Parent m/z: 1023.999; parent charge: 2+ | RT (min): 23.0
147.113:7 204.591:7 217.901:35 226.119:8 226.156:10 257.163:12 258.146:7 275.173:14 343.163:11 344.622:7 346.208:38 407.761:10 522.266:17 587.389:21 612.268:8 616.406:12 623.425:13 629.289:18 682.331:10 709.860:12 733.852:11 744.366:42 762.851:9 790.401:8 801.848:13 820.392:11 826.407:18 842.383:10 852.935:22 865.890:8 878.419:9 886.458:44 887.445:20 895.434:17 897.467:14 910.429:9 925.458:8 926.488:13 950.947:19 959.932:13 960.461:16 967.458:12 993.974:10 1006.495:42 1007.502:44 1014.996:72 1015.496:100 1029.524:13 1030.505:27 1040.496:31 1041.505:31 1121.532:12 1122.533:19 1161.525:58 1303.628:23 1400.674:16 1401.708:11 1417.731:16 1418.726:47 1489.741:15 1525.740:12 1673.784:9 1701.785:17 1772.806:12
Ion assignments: 147.11 -> y1, 275.17 -> y2, 346.21 -> y3, 886.46 -> y8, 1303.63 -> y12, 895.43 -> y16^2+, 959.93 -> y17^2+, 258.15 -> b2, 744.37 -> b6, 1030.51 -> b9, 1161.53 -> b10, 801.85 -> b14^2+, 1701.79 -> b15, 1772.81 -> b16, 950.95 -> b17^2+, 257.16 -> y2-H2O, 1400.67 -> y13-H2O, 925.46 -> b8-H2O, 842.38 -> b15-H2O^2+, 878.42 -> b16-NH3^2+, 1673.78 -> a15, 1015.00 -> precursor-H2O^2+, 1015.50 -> precursor-NH3^2+
Candidates:
- KERNTDQASMPENTVAQK (confidence 99%)
Mods: none; Intensity explained: 47%; Bond coverage: 9 of 17; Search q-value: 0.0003; Neutral mass: 2045.983 Da; Order taken from the database: R3-D6, Q7-S9, P11-T14

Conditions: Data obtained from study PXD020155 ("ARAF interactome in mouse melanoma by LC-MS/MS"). The origin of the sample is Mus musculus. Recorded for this sample: strain: NRAS-mutated mouse melanoma cells; material: cultured melanoma cells; medium: HAM F-12 with 10% fetal bovine serum; extract: anti-ARAF immunoprecipitation, on-bead tryptic digest. Digestion protease: trypsin. The measurements used Q Exactive HF-X as the mass spectrometer and HCD for fragmentation.